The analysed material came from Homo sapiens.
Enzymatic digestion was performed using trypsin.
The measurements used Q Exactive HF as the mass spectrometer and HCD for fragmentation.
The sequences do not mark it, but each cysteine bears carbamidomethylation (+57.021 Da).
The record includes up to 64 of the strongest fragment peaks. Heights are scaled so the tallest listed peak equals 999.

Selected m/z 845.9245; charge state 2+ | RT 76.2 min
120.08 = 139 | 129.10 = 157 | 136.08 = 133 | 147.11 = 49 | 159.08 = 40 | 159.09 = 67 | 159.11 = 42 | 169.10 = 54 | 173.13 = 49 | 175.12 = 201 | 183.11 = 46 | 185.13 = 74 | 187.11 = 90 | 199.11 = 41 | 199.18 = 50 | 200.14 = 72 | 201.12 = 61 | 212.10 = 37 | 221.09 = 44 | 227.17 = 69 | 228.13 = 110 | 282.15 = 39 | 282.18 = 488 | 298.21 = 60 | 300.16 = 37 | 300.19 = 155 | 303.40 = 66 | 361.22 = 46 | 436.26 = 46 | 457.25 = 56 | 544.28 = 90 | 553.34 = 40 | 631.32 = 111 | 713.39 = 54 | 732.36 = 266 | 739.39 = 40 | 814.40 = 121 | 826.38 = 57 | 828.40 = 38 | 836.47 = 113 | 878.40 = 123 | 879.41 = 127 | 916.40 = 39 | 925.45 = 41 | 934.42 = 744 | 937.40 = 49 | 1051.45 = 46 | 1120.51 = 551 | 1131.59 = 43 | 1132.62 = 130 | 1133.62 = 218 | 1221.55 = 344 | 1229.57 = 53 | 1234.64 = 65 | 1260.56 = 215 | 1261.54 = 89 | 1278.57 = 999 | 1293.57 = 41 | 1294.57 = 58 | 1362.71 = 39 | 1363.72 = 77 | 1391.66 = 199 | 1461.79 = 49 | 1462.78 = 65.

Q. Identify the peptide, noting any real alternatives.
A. VSLLGTWSDTSSGGPAR
Chance of being right: 99%

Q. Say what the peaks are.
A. y1 = 175.12 | y5 = 457.25 | y6 = 544.28 | y7 = 631.32 | y8 = 732.36 | y10 = 934.42 | y11 = 1120.51 | y12 = 1221.55 | y13 = 1278.57 | y14 = 1391.66 | b2 = 187.11 | b3 = 300.19 | y10-H2O = 916.40 | y13-H2O = 1260.56 | y13-NH3 = 1261.54 | b2-H2O = 169.10 | b3-H2O = 282.18 | b6-H2O = 553.34 | a2 = 159.11 | int GT = 159.08 | int SL-CO = 173.13 | int SL-H2O = 183.11 | int LL-CO = 199.18 | int SL = 201.12 | int GGP = 212.10 | int LL = 227.17 | imm W = 159.09

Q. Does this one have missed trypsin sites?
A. The peptide contains none.

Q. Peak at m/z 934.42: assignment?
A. The peak at m/z 934.42 comes from y10, that is, the last 10 residues (SDTSSGGPAR), charge 1+.

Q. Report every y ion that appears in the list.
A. y1, y5, y6, y7, y8, y10, y11, y12, y13 and y14.

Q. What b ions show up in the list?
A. b2 and b3.